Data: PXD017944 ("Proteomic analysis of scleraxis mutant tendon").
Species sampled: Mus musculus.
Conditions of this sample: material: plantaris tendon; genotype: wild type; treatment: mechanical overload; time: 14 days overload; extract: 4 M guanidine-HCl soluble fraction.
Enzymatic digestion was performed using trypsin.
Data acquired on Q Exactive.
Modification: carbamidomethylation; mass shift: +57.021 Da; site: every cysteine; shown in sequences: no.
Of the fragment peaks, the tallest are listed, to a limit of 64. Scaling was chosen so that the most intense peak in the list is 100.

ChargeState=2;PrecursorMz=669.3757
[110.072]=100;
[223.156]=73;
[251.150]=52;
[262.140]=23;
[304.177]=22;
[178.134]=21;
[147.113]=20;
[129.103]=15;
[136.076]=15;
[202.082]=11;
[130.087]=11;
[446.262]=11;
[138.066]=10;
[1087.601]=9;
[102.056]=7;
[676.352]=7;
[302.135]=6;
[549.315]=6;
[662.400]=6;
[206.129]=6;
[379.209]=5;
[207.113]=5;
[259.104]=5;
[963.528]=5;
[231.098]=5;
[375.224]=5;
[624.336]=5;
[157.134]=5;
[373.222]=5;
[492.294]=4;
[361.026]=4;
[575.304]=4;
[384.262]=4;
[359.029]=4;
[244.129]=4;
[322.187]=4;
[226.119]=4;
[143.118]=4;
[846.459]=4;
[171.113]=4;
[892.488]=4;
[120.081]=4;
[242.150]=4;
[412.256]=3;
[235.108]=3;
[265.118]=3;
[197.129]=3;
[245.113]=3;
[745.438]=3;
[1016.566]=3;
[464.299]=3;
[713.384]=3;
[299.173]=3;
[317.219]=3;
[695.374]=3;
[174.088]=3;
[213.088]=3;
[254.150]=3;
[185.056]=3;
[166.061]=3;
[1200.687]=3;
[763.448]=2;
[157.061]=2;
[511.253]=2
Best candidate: HLAGLGLTEAIDK
Confidence: near certain
Other possibilities: nothing close
Mods: none
Chemical formula: C59H100N16O19
Mass error: +1.3 ppm
Source protein: Serpin H1 (Serpinh1, P19324)
Observed mass: 1336.737 Da
Peak assignments: imm(H) = 110.072 | a2 = 223.156 | b2 = 251.150 | y2 = 262.140 | b3-H2O = 304.177 | y1 = 147.113 | y1-H2O = 129.103 | y1-NH3 = 130.087 | y4 = 446.262 | y11 = 1087.601 | imm(E) = 102.056 | y6 = 676.352 | int. TEA = 302.135 | b6 = 549.315 | b7 = 662.400 | b4 = 379.209 | b10 = 963.528 | int. TE = 231.098 | y3 = 375.224 | b8-H2O²⁺ = 373.222 | b5 = 492.294 | y5 = 575.304 | y2-H2O = 244.129 | b3 = 322.187 | int. GL-CO = 143.118 | y8 = 846.459 | int. GL = 171.113 | b9 = 892.488 | int. LAG = 242.150 | y2-NH3 = 245.113 | b8-H2O = 745.438 | y10 = 1016.566 | a5 = 464.299 | int. AGLG = 299.173 | int. TE-H2O = 213.088 | y12 = 1200.687 | b8 = 763.448